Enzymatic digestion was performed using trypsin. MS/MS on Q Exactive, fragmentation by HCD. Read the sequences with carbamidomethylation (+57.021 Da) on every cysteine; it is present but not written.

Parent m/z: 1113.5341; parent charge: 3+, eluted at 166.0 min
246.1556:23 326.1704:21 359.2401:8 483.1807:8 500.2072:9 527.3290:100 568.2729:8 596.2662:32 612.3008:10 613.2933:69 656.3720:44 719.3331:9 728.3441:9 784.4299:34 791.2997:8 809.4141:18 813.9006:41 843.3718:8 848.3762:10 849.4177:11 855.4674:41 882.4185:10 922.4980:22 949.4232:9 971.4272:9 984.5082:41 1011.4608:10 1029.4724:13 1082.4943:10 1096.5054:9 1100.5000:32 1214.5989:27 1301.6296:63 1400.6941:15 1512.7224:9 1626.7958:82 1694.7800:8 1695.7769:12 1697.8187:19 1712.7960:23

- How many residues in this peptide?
  32 residues in total.

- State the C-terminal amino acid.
  Arginine [R].

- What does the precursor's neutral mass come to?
  3337.580 Da, obtained as 3 × (m/z − 1.00728).

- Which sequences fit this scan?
  AAQDNLPVLSDTDATEAPEVSTEEAQEPALAR
Conf.: 99%

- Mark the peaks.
    527.3290 y5
  1626.7958 y15
  613.2933 b6
  1301.6296 y12
  656.3720 y6
  984.5082 y9
  813.9006 y15^2+
  855.4674 y8
  784.4299 y7
  596.2662 b6-NH3
  1214.5989 y11
  1712.7960 b17
  246.1556 y2
  922.4980 b9
  326.1704 internal PEV
  1697.8187 y16
  809.4141 b8
  1400.6941 y13
  1695.7769 b17-NH3
  849.4177 y16^2+
  500.2072 b5
  1512.7224 b15
  1694.7800 b17-H2O
  359.2401 y3
  483.1807 b5-NH3

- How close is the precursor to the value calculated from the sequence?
  Theoretical m/z 1113.5339; mass error +0.2 ppm.

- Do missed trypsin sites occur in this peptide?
  No missed cleavages.

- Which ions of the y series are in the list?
  y2, y3, y5, y6, y7, y8, y9, y11, y12, y13, y15 and y16.

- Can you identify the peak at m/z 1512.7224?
  m/z 1512.7224 is due to b15, that is, the first 15 residues (AAQDNLPVLSDTDAT), charge 1+.